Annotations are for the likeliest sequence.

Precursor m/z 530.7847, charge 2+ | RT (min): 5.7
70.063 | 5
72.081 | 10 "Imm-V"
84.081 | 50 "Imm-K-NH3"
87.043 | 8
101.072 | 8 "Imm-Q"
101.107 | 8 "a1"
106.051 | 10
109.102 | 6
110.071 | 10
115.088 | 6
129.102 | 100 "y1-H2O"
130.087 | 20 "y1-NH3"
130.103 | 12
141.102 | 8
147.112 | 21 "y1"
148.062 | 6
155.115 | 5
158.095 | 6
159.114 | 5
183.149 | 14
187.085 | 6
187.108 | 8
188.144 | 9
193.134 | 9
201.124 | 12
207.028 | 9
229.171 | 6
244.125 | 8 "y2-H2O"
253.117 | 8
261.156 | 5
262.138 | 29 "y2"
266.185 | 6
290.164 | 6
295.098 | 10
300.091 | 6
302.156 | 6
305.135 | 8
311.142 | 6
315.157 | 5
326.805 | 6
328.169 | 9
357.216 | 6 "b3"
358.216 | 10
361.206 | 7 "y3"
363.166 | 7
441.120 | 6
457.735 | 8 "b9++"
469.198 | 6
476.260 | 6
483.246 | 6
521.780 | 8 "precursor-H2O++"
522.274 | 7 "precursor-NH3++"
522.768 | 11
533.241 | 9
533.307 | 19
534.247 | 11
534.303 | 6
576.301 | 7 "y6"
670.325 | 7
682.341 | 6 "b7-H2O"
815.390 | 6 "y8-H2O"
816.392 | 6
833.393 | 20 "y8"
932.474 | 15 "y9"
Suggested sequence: KVEQGASVDK (confidence 99%)
Mods: none
Explained intensity: 50%
Backbone bonds with an ion: 7 of 9
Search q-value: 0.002
Measured neutral mass: 1059.555 Da
Peptide ends: one end was not made by the enzyme

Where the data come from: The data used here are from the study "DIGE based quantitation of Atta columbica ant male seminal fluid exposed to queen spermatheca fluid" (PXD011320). The study asks which protein-level interactions mediate sperm competition and sperm preservation in the leaf-cutting ant Atta colombica. Pooled male seminal fluid was either kept un-inseminated or artificially inseminated into virgin queens and recovered from the spermatheca after 30 min or 12 h (4 biological replicates each), and compared by 2D DIGE. Differentially abundant gel spots were excised and identified by LC-MS/MS. Digestion was done with trypsin. Instrument for these spectra: 6550 iFunnel Q-TOF LC/MS.